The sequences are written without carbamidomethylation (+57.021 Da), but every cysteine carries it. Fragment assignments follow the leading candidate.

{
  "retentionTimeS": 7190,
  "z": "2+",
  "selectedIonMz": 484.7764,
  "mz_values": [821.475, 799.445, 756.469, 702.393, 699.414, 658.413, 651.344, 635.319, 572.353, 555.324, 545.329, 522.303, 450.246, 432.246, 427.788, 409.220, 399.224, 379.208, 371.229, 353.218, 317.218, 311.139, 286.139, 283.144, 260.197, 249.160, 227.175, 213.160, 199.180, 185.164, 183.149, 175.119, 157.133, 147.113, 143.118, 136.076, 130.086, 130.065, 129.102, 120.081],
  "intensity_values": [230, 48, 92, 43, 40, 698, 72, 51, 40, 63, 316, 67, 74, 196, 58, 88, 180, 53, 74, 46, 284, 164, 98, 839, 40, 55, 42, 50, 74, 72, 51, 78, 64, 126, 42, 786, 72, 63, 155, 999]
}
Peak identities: 147.113 [y1+ +K]; 260.197 [y2+ +I]; 317.218 [y3+ +G]; 432.246 [y4+ +D]; 545.329 [y5+ +I]; 658.413 [y6+ +I]; 821.475 [y7+ +Y]; 311.139 [b2+ +FY]; 129.102 [y1-H2O+]; 130.086 [y1-NH3+]; 283.144 [a2+]; 199.180 [int II-CO]; 227.175 [int II]; 286.139 [int IDG]; 399.224 [int IIDG]; 120.081 [immonium F]; 136.076 [immonium Y]
Proposed sequence: FYIIDGIK 99%
Chemical formula: C48H73N9O12 | Mass error: +0.4 ppm | Intensity explained: 79% | Bond coverage: 7 of 7 | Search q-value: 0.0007 | Order not shown by the fragments: none

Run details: Sample details: organism: human gut microbiota; material: fecal microbes (stool). Proteolysis was carried out with trypsin. Spectra from Orbitrap Fusion, fragmentation method HCD.